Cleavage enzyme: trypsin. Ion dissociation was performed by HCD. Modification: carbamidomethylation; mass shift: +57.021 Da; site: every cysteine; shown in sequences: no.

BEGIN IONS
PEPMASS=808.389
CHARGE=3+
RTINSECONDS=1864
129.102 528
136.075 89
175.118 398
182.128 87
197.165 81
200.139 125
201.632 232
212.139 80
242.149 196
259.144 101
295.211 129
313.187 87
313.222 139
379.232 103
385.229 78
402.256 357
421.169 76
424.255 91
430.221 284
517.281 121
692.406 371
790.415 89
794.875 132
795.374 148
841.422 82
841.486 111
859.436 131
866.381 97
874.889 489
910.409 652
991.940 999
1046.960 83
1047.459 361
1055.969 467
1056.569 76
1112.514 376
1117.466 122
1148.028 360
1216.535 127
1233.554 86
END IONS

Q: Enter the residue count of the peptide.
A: The peptide has 21 residues.

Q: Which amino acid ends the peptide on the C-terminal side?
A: It is arginine (R).

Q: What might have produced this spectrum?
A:
- KALQYACGNALVCDNVEDARR | 99%

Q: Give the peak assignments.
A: [(136.075, "immonium Y"), (175.118, "y1"), (182.128, "b2-H2O"), (200.139, "b2"), (201.632, "y3++"), (212.139, "b4-H2O++"), (242.149, "int LQ"), (259.144, "y4++"), (295.211, "b3-H2O"), (313.187, "int ALQ"), (313.222, "b3"), (385.229, "y3-NH3"), (402.256, "y3"), (424.255, "b4-NH3"), (430.221, "y7++"), (517.281, "y4"), (794.875, "y14++"), (795.374, "y14++ isotope"), (841.422, "y7-H2O"), (859.436, "y7"), (866.381, "y15-NH3++"), (874.889, "y15++"), (910.409, "y16++"), (991.940, "y17++"), (1047.459, "y18-NH3++"), (1055.969, "y18++"), (1112.514, "y19++"), (1117.466, "y9-NH3"), (1148.028, "y20++"), (1216.535, "y10-NH3"), (1233.554, "y10")]

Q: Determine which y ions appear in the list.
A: y1, y3, y4, y7, y10, y14, y15, y16, y17, y18, y19 and y20.

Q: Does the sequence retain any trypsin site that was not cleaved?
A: 2, located after K1 and R20.